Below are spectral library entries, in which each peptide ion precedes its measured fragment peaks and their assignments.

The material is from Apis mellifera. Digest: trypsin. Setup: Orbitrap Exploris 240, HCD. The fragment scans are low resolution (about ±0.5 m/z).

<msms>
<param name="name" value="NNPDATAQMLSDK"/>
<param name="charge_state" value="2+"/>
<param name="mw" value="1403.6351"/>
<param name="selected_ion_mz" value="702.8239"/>
<mz>120.23 126.23 129.28 136.22 138.23 141.20 142.21 144.23 147.25 167.25 168.22 184.20 185.22 186.23 195.18 200.28 201.23 204.19 212.17 213.17 226.20 229.22 243.24 244.27 245.18 262.23 284.24 292.22 293.22 301.23 309.28 313.27 329.27 330.27 331.29 341.26 349.28 358.28 367.25 375.24 385.26 407.22 424.27 443.31 444.29 462.35 558.34 584.40 588.81 593.39 715.40 721.47 792.52 793.50 863.61 864.61 893.56 894.56 964.60 965.59 1079.61 1080.60 1176.68 1177.65</mz>
<intensity>9 29 18 9 24 18 9 21 18 15 11 50 21 35 26 8 19 24 43 37 11 37 9 21 8 15 22 10 10 9 14 8 10 10 10 17 36 22 11 9 10 15 10 9 9 24 9 13 9 24 9 14 28 11 100 43 22 12 27 15 22 13 37 25</intensity>
<ion>"" "" "y1-H2O" "" "" "" "" "" "y1" "" "" "" "" "" "" "" "a2" "" "b2-NH3" "" "" "b2" "" "y2-H2O" "" "y2" "" "" "" "" "b3-NH3" "" "" "" "" "" "y3" "" "" "" "" "" "b4-NH3" "" "" "y4" "" "" "" "y5" "" "y6" "y7" "y7 M+1" "" "" "y8" "y8 M+1" "y9" "y9 M+1" "y10" "y10 M+1" "y11" "y11 M+1"</ion>
</msms>
How sure: 99%

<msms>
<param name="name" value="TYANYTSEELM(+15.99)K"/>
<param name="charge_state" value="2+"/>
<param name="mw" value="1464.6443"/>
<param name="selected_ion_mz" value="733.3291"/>
<mz>129.20 130.22 136.22 147.18 169.20 185.23 186.16 187.15 192.22 193.22 197.19 204.24 207.13 217.16 219.23 230.20 235.22 237.22 238.20 242.24 243.20 250.23 251.26 261.24 265.19 266.16 278.21 294.22 317.29 318.27 334.26 336.21 343.34 344.24 349.19 355.23 357.24 361.22 372.24 378.23 400.26 405.25 407.30 433.20 447.30 450.23 454.29 459.22 472.34 536.38 688.40 715.40 752.43 789.50 790.45 853.51 952.53 1016.60 1066.64 1137.67 1138.71 1201.62 1222.70 1223.73</mz>
<intensity>14 6 19 7 5 3 8 4 5 4 4 3 4 3 3 5 3 100 9 4 4 3 3 4 32 3 4 12 3 3 3 7 5 3 6 4 4 3 3 3 3 6 8 4 3 4 3 3 4 4 8 4 8 10 4 9 5 4 6 8 4 4 4 3</intensity>
<ion>"y1-H2O" "" "Imm-Y" "y1" "" "" "" "" "" "" "" "" "" "" "" "" "" "a2" "" "" "" "" "" "" "b2" "" "" "y2" "" "" "" "b3" "" "" "" "" "" "" "" "" "" "" "y3" "b4-NH3" "" "b4" "" "" "" "y4" "" "" "y6" "" "" "y7" "" "y8" "" "" "" "y10" "" ""</ion>
</msms>
How sure: 99%

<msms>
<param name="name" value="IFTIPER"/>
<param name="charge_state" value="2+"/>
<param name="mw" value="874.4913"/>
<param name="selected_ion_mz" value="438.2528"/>
<mz>110.19 120.21 121.20 129.25 130.25 136.19 143.23 147.25 158.16 159.19 160.21 169.18 170.16 171.19 173.24 175.23 176.24 183.26 187.21 197.27 199.23 201.17 215.21 217.20 219.26 227.25 228.28 231.20 232.24 233.22 234.21 244.22 245.20 246.23 247.22 249.20 261.27 272.19 286.27 287.17 316.28 341.24 344.28 345.30 362.27 384.27 385.27 401.32 402.30 412.35 413.32 492.41 514.34 571.39 591.43 615.47 616.44 625.36 630.44 706.49 744.46 745.48 762.50 763.49</mz>
<intensity>6 100 8 8 8 11 8 6 8 15 5 8 11 14 5 59 6 6 20 5 7 5 12 5 8 14 5 6 8 57 8 10 5 7 7 10 18 6 17 5 7 9 10 11 8 50 12 58 12 7 6 24 19 7 24 79 28 8 5 12 11 7 28 42</intensity>
<ion>"" "Imm-F" "" "" "" "" "" "" "y1-NH3" "" "" "" "" "" "" "y1" "" "" "" "" "" "" "" "" "" "" "" "" "" "a2" "" "" "" "" "" "" "b2" "" "y2-H2O" "" "" "" "b3-H2O" "" "b3" "y3-NH3" "y3-NH3 M+1" "y3" "y3 M+1" "" "" "" "y4" "" "" "y5" "y5 M+1" "" "" "" "y6-H2O" "" "y6" ""</ion>
</msms>
How sure: 99%

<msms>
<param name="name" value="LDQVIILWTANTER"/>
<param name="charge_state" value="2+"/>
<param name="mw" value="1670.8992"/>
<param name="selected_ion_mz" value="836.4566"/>
<mz>130.25 136.23 138.19 147.19 157.20 159.16 169.19 171.20 173.22 175.24 183.24 185.18 186.19 187.21 199.17 200.21 201.15 204.20 211.19 212.22 213.21 215.17 216.12 217.18 219.19 226.18 227.17 228.16 229.17 230.16 233.25 235.21 243.17 244.16 245.17 247.22 261.20 284.21 299.22 324.23 328.25 331.15 340.23 341.26 342.27 343.22 357.24 370.26 376.28 398.17 428.28 429.29 454.25 456.25 491.23 526.34 691.39 701.43 877.46 990.52 1103.70 1104.68 1216.78 1217.75</mz>
<intensity>41 91 27 48 28 82 27 28 27 66 55 62 36 51 56 47 67 30 36 29 38 48 26 32 26 37 70 64 80 26 33 28 33 43 30 25 25 32 32 27 54 29 37 29 26 48 100 41 32 26 34 28 25 70 25 25 38 30 63 57 78 33 39 30</intensity>
<ion>"" "" "" "" "y1-H2O" "Imm-W" "" "" "" "y1" "" "" "" "" "" "" "a2" "" "b2-H2O" "" "" "" "" "" "" "" "" "" "b2" "" "" "" "" "" "" "" "" "" "" "" "" "" "b3-NH3" "" "" "" "b3" "" "" "" "" "" "" "b4" "" "" "y6" "" "y7" "y8" "y9" "y9 M+1" "y10" "y10 M+1"</ion>
</msms>
How sure: 99%

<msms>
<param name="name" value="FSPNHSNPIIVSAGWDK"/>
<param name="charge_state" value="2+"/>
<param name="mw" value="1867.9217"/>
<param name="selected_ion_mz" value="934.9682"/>
<mz>147.22 159.18 187.25 207.20 212.18 213.19 216.16 225.19 226.16 233.18 244.16 245.20 262.26 277.20 311.20 315.25 321.29 324.26 327.17 339.25 345.21 348.19 349.18 390.21 395.21 412.32 413.25 422.21 430.25 431.25 438.26 440.20 446.21 448.25 456.15 458.30 474.22 489.33 492.28 505.27 506.21 517.15 533.30 542.30 550.22 576.31 577.32 587.36 603.26 617.29 621.28 654.32 663.34 664.32 674.34 762.39 763.46 767.44 769.31 875.52 1085.64 1086.57 1087.66 1200.73</mz>
<intensity>44 71 23 23 48 19 40 21 22 27 27 20 100 56 24 21 20 22 40 23 36 27 29 47 20 23 26 27 30 24 27 21 19 36 22 21 38 24 28 60 25 20 21 21 26 37 26 26 30 21 24 20 90 62 26 41 40 20 19 30 31 60 20 25</intensity>
<ion>"y1" "Imm-W" "" "a2" "" "" "" "" "" "" "y2-H2O" "" "y2" "" "" "" "" "" "" "" "" "" "" "" "" "" "" "" "y3-H2O" "" "y8 2+" "" "b4" "y3" "" "" "" "" "" "y4" "y4 M+1" "" "" "" "" "y5" "" "" "" "" "" "" "y6" "" "" "y7" "" "b7-NH3" "" "y8" "y10" "" "" ""</ion>
</msms>
How sure: 99%